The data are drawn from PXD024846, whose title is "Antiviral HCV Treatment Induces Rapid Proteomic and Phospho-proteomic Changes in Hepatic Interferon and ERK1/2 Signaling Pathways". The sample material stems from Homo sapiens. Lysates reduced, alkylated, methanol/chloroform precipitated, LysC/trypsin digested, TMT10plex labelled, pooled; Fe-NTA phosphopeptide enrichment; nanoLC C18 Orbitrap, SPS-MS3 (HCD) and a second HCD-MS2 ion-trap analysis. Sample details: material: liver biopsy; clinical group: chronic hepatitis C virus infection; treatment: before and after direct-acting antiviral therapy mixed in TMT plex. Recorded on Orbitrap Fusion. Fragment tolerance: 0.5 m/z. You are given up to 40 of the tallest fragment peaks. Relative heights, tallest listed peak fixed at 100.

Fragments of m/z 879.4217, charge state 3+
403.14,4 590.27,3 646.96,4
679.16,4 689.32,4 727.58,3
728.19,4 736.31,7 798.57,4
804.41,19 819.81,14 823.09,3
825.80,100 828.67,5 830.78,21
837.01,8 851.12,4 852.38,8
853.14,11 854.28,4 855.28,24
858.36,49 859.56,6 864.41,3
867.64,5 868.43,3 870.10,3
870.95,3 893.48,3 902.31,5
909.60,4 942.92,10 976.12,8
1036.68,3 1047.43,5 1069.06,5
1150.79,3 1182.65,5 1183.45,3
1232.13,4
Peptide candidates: unassigned
Measured neutral mass: 2635.243 Da